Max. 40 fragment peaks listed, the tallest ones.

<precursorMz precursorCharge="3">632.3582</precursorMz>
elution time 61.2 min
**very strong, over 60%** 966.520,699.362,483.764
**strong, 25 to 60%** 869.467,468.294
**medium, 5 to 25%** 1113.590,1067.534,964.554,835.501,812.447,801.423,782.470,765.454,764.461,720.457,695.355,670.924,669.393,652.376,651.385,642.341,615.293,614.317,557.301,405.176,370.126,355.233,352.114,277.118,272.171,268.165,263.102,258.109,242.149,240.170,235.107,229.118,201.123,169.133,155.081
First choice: LQILNSIFPGIGC(pam)PVPR (confidence 0.90)
Modifications: propionamide on C13
Elemental formula: C87H143N23O22S
Calculated mass: 1894.0499 Da
Bonds covered: 11 of 16
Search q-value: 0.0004
Neutral mass: 1894.053 Da
Annotation:
mz,ion
155.081,internal PG
201.123,internal SI
242.149,b2
268.165,internal PGI
272.171,y2
355.233,b3
468.294,y4
483.764,y9^2
557.301,y10^2
642.341,y5
651.385,b6-H2O
669.393,b6
699.362,y6
764.461,b7-H2O
765.454,b7-NH3
812.447,y7
869.467,y8
966.520,y9
1113.590,y10

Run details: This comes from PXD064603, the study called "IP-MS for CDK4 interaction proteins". In terms of species, the sample is from Homo sapiens. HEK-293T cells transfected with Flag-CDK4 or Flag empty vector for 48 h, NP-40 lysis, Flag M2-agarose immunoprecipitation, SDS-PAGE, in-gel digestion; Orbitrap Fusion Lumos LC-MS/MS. Proteins were subjected to digestion with trypsin. Instrument: Orbitrap Fusion Lumos (fragmentation by HCD).